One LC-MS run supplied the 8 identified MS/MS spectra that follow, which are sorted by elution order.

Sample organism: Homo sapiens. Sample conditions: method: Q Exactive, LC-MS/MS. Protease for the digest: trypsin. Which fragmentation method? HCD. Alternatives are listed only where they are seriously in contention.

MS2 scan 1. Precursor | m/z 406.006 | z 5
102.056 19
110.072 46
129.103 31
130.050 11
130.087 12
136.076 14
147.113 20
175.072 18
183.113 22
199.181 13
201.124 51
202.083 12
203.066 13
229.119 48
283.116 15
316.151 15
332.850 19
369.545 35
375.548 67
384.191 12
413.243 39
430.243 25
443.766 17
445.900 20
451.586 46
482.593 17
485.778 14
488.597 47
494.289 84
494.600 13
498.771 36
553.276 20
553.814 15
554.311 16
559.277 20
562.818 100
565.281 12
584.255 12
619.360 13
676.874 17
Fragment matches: 147.113 -> y1, 443.766 -> y7++, 494.289 -> y8++, 562.818 -> y9++, 375.548 -> y9+++, 619.360 -> y10++, 413.243 -> y10+++, 676.874 -> y11++, 451.586 -> y11+++, 494.600 -> y12+++, 229.119 -> b2, 316.151 -> b3, 129.103 -> y1-H2O, 130.087 -> y1-NH3, 485.778 -> y8-NH3++, 553.814 -> y9-H2O++, 554.311 -> y9-NH3++, 201.124 -> a2, 175.072 -> int. N(deam)S-CO, 202.083 -> int. SN, 203.066 -> int. N(deam)S, 102.056 -> imm. E, 110.072 -> imm. H
Match: LN(deam)SNDEDIHTANERRLK (prob. 95%)
Observed mass: 2024.994 Da

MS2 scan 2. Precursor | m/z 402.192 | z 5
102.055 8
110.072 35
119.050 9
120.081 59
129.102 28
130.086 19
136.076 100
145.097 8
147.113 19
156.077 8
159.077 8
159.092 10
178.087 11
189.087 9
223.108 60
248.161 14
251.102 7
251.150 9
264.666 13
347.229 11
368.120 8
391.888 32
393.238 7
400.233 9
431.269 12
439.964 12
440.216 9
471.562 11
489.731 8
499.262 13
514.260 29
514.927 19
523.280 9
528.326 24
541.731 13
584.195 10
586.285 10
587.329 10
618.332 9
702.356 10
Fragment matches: 147.113 -> y1, 431.269 -> y3, 528.326 -> y4, 264.666 -> y4++, 587.329 -> y9++, 391.888 -> y9+++, 702.356 -> y11++, 514.260 -> y12+++, 586.285 -> y14+++, 251.102 -> b2, 129.102 -> y1-H2O, 130.086 -> y1-NH3, 223.108 -> a2, 368.120 -> int. HDD, 499.262 -> int. ERVN, 102.055 -> imm. E, 110.072 -> imm. H, 120.081 -> imm. F, 136.076 -> imm. Y
Match: SYSEHDDERVNFPQRK (prob. 90%)
Observed mass: 2005.924 Da

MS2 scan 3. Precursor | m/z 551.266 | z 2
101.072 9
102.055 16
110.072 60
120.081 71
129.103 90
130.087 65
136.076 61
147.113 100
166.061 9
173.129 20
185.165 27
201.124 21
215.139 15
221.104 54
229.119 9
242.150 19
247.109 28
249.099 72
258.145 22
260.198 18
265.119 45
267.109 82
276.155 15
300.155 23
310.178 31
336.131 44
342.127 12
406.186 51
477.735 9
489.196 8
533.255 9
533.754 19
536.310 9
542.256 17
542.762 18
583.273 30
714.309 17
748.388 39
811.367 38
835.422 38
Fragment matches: 147.113 -> y1, 260.198 -> y2, 536.310 -> y4, 748.388 -> y6, 835.422 -> y7, 267.109 -> b2, 129.103 -> y1-H2O, 130.087 -> y1-NH3, 477.735 -> y8-H2O++, 249.099 -> b2-H2O, 336.131 -> b3-H2O, 102.055 -> a1, 542.256 -> parent-H2O++, 489.196 -> int. PDEF, 110.072 -> imm. H, 120.081 -> imm. F, 542.762 -> parent-H2O++ iso1
Match: EHSPDEFIK (prob. 99%)
Observed mass: 1100.517 Da

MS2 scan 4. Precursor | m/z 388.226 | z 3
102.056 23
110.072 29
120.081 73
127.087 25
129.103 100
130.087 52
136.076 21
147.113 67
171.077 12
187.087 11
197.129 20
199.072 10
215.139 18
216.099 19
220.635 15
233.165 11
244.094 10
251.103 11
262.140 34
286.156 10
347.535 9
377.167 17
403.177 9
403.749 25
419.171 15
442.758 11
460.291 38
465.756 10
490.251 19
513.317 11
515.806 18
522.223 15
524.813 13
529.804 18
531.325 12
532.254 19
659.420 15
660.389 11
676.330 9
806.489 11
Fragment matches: 147.113 -> y1, 262.140 -> y2, 531.325 -> y4, 659.420 -> y5, 806.489 -> y6, 403.749 -> y6++, 460.291 -> y7++, 524.813 -> y8++, 244.094 -> b2, 129.103 -> y1-H2O, 130.087 -> y1-NH3, 513.317 -> y4-H2O, 515.806 -> y8-H2O++, 442.758 -> b7-NH3++, 216.099 -> a2, 102.056 -> imm. E, 120.081 -> imm. F
Match: NELFKRLDK (prob. 99%)
Observed mass: 1161.656 Da

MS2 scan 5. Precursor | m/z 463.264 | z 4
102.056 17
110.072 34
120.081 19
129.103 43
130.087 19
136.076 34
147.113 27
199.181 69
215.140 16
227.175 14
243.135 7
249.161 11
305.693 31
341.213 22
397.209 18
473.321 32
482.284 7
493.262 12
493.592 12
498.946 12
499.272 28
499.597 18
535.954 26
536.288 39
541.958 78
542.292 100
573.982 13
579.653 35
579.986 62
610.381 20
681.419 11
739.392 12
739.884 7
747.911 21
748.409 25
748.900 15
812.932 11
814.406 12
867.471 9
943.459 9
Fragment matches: 147.113 -> y1, 473.321 -> y4, 610.381 -> y5, 305.693 -> y5++, 681.419 -> y6, 341.213 -> y6++, 747.911 -> y13++, 498.946 -> y13+++, 541.958 -> y14+++, 579.653 -> y15+++, 227.175 -> b2, 129.103 -> y1-H2O, 130.087 -> y1-NH3, 739.392 -> y13-NH3++, 199.181 -> a2, 215.140 -> int. LE-CO, 243.135 -> int. LE, 102.056 -> imm. E, 110.072 -> imm. H, 542.292 -> y14+++ iso1, 579.986 -> y15+++ iso1, 748.409 -> y13++ iso1
Match: LLETERQLGEAHGRLK (prob. 99%)
Observed mass: 1849.027 Da

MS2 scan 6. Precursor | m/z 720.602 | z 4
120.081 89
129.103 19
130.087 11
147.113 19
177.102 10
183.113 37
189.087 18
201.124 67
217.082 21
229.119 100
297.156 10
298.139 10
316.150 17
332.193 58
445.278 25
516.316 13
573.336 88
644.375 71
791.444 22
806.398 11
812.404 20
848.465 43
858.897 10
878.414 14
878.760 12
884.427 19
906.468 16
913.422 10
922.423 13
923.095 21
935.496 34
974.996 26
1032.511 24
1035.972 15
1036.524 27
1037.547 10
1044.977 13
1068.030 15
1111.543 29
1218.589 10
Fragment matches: 147.113 -> y1, 332.193 -> y3, 445.278 -> y4, 516.316 -> y5, 573.336 -> y6, 644.375 -> y7, 791.444 -> y8, 848.465 -> y9, 935.496 -> y10, 906.468 -> y19++, 974.996 -> y20++, 1032.511 -> y21++, 1068.030 -> y22++, 1111.543 -> y23++, 812.404 -> y26+++, 884.427 -> y28+++, 229.119 -> b2, 316.150 -> b3, 922.423 -> b19++, 1044.977 -> b22++, 129.103 -> y1-H2O, 130.087 -> y1-NH3, 298.139 -> b3-H2O, 913.422 -> b19-H2O++, 1035.972 -> b22-H2O++, 201.124 -> a2, 189.087 -> int. TS, 217.082 -> int. SE, 120.081 -> imm. F
Match: IDSEGGVSAN(deam)HTSRATSTATSGFAGAIGQK (prob. 99%)
Observed mass: 2878.379 Da

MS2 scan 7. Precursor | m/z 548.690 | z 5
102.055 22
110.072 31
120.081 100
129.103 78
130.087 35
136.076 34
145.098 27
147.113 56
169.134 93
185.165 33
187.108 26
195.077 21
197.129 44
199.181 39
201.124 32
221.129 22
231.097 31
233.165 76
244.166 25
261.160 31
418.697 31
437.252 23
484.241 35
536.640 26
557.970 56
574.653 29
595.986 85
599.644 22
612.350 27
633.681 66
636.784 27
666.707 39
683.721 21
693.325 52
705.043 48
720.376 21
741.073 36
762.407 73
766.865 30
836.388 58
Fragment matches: 147.113 -> y1, 557.970 -> y13+++, 595.986 -> y14+++, 633.681 -> y15+++, 666.707 -> y16+++, 705.043 -> y17+++, 762.407 -> y19+++, 129.103 -> y1-H2O, 130.087 -> y1-NH3, 102.055 -> a1, 231.097 -> a2, 484.241 -> int. PVTAD
Match: EEPVTADVINPM(ox)ALRQREELREK (prob. 90%)
Observed mass: 2738.414 Da

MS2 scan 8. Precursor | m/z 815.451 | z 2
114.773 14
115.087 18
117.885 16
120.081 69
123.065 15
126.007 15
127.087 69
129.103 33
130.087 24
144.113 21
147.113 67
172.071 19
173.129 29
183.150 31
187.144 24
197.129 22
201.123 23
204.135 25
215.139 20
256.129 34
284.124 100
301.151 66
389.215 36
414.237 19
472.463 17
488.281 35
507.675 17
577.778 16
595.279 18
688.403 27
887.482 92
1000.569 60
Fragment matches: 147.113 -> y1, 204.135 -> y2, 389.215 -> y4, 488.281 -> y5, 688.403 -> y7, 887.482 -> y9, 1000.569 -> y10, 301.151 -> b2, 414.237 -> b3, 129.103 -> y1-H2O, 130.087 -> y1-NH3, 284.124 -> b2-NH3, 144.113 -> a1, 172.071 -> int. NG, 173.129 -> int. LS-CO, 201.123 -> int. LS
Match: (carb)-KELSEIAQSIVANGK (prob. 95%)
Observed mass: 1628.887 Da